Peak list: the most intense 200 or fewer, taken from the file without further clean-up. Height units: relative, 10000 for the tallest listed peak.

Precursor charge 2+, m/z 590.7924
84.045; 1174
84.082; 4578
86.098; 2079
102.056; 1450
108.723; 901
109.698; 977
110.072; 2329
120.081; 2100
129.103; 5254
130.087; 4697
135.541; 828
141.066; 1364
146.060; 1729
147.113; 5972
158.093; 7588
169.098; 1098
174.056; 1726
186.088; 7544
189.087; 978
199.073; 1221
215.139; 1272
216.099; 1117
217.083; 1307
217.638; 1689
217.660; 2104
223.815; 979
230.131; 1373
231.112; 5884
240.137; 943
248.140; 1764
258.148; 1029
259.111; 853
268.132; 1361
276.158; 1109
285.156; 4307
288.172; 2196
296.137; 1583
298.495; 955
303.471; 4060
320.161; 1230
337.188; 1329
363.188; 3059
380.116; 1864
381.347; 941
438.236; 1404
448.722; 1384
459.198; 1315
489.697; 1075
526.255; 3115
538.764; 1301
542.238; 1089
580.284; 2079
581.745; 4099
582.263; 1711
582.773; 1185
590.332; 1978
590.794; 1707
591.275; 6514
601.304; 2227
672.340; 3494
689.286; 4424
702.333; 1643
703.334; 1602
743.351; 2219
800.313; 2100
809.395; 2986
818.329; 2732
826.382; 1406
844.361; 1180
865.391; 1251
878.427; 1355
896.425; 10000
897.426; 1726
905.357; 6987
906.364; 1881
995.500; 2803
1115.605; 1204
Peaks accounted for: y7 = 896.43, a2 = 158.09, b2 = 186.09, y1 = 147.11, y1-H2O = 129.10, y1-NH3 = 130.09, imm K-NH3 = 84.08, b3 = 285.16, y5 = 672.34, y6 = 809.40, y8 = 995.50, imm H = 110.07, y4 = 601.30, b7 = 743.35, b6 = 580.28, y7 iso1 = 897.43, parent(2+) = 590.79, SHA internal = 296.14, b8-H2O = 826.38, y3 = 438.24, y7(2+) = 448.72, b3-NH3 = 268.13, y7-H2O = 878.43, y2 = 337.19, SHAY internal = 459.20, y2-NH3 = 320.16, AVS internal = 258.15, AVS-H2O internal = 240.14
Matches: {"NAVSHAYTW[+3.9949]K": "90%"}
PTMs: oxidation to kynurenine on W9
Cleavages seen: 8 of 9
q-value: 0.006
Organism: Drosophila melanogaster
Observed mass: 1179.570 Da

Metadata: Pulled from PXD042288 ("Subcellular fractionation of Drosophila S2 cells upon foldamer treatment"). The sample derives from Drosophila melanogaster. Experimental condition: material: cultured cells; medium: Schneider's Drosophila medium; time: 48 h. Proteolytic enzyme: trypsin. Spectra were acquired by HCD fragmentation; the instrument was Q Exactive HF.